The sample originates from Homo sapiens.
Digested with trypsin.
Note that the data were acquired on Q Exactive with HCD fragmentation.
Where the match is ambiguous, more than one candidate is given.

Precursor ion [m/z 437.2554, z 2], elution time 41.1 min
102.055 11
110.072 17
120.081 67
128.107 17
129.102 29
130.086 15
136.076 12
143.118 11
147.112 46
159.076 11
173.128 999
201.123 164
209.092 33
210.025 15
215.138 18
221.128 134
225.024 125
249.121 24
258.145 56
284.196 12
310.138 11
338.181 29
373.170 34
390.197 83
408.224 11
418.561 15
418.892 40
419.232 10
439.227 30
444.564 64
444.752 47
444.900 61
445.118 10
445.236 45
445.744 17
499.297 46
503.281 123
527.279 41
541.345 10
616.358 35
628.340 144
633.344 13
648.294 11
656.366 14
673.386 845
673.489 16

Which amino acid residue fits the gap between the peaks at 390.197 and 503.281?
Gap: 113.084 | Match: leucine or isoleucine (L/I) | Residue mass: 113.084

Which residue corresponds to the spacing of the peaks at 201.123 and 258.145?
The gap amounts to 57.022; the matching residue is glycine (G) at residue mass 57.021.

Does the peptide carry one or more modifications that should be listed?
No.

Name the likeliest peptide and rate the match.
SIGLINEK (prob. 0.98)

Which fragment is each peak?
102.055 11 Imm-E
110.072 17 none
120.081 67 none
128.107 17 none
129.102 29 y1-H2O
130.086 15 y1-NH3
136.076 12 none
143.118 11 none
147.112 46 y1
159.076 11 none
173.128 999 a2
201.123 164 b2
209.092 33 none
210.025 15 none
215.138 18 none
221.128 134 none
225.024 125 none
249.121 24 none
258.145 56 b3
284.196 12 internal IGL
310.138 11 none
338.181 29 none
373.170 34 y3-NH3
390.197 83 y3
408.224 11 none
418.561 15 none
418.892 40 none
419.232 10 none
439.227 30 none
444.564 64 none
444.752 47 none
444.900 61 none
445.118 10 none
445.236 45 none
445.744 17 none
499.297 46 none
503.281 123 y4
527.279 41 none
541.345 10 none
616.358 35 none
628.340 144 none
633.344 13 none
648.294 11 none
656.366 14 y6-NH3
673.386 845 y6
673.489 16 none